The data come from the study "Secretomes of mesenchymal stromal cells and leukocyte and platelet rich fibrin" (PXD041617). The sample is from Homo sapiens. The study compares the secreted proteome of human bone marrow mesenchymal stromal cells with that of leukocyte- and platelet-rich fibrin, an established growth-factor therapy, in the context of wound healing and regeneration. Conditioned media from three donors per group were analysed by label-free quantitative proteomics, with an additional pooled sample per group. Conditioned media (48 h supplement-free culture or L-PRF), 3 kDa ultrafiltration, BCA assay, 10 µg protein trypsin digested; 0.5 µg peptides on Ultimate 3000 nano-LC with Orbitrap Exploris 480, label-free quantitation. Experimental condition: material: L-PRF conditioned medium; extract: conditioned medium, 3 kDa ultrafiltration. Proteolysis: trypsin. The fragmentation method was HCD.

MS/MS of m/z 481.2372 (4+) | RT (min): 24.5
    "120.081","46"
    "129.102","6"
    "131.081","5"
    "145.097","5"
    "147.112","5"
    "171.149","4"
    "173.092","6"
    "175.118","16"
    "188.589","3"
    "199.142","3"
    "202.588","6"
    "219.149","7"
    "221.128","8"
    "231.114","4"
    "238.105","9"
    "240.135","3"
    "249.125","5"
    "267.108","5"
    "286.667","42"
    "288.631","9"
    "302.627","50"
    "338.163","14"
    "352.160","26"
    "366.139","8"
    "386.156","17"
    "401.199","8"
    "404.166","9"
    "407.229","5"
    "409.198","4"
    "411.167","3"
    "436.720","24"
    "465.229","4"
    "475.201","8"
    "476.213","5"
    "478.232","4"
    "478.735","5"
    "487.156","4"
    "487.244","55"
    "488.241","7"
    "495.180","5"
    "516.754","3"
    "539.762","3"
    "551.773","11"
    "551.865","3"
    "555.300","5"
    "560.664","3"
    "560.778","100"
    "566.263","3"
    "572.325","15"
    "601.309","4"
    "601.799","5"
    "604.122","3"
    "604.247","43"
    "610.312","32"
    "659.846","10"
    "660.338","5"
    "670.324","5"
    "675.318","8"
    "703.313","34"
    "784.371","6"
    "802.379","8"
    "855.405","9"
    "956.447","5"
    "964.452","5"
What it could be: {"HEHAEVVFTANDSGPRR": 0.99}
Formula: C81H124N28O27; Precursor mass error: +0.3 ppm; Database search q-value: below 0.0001; Protein: Transthyretin (TTR, P02766); Protein's organism: Homo sapiens; Neutral mass: 1920.920 Da; Termini: one end was not made by the enzyme
Annotation: imm(F) at 120.081; internal TA-CO at 145.097; internal VV-CO at 171.149; internal TA at 173.092; y1 at 175.118; internal VV at 199.142; b3++ at 202.588; internal FT-CO at 221.128; internal FT-H2O at 231.114; b4++ at 238.105; internal FT at 249.125; b2 at 267.108; y5++ at 286.667; b5++ at 302.627; b6++ at 352.160; b3-H2O at 386.156; y7++ at 401.199; b3 at 404.166; y8++ at 436.720; b4 at 475.201; y9-H2O++ at 478.232; y9-NH3++ at 478.735; y9++ at 487.244; b9-H2O++ at 516.754; y10-H2O++ at 551.773; y5-NH3 at 555.300; y10++ at 560.778; y5 at 572.325; y11-H2O++ at 601.309; y11-NH3++ at 601.799; b5 at 604.247; y11++ at 610.312; y12++ at 659.846; y6-NH3 at 670.324; a6 at 675.318; b6 at 703.313; b7-H2O at 784.371; b7 at 802.379; y8-NH3 at 855.405; y9-NH3 at 956.447